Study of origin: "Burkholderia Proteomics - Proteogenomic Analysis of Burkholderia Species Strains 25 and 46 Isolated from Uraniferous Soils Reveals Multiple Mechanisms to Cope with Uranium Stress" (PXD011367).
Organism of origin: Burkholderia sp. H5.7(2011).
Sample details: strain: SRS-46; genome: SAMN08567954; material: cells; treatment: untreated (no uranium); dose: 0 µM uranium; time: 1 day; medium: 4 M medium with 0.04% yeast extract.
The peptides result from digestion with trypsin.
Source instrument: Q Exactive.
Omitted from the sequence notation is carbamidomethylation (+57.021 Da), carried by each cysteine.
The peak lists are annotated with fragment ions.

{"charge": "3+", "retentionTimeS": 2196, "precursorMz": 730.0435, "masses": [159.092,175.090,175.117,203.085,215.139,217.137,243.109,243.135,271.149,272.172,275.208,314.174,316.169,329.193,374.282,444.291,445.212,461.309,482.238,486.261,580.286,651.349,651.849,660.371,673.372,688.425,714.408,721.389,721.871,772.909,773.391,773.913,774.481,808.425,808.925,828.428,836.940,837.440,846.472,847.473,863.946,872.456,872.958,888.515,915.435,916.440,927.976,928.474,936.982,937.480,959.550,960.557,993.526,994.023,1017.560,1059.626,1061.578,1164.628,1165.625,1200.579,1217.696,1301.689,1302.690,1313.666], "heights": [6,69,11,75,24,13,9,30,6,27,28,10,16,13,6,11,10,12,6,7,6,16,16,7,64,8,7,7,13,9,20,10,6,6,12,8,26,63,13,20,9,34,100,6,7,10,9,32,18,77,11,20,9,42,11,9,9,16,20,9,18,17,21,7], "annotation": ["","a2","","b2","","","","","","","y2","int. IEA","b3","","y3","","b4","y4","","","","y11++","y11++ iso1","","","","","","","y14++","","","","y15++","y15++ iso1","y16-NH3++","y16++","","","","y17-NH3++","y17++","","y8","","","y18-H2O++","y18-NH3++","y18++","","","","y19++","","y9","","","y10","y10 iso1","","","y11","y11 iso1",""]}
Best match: AMIEAGASGVHFEDQLASVKK
How sure: 99%
Other possibilities: none
Mass error: +4.2 ppm
Share of listed intensity explained: 42%
Bond coverage: 13 of 20
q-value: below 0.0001
Observed mass: 2187.109 Da
Residues the ladder does not order: A1-M2, S8-V10, D14-A17
Probable second peptide in the scan: NQGTVISVTDGIVR/2 at m/z 729.90, with b2 243.109, y4 444.291, y6 660.371, y8 846.472, y9 959.550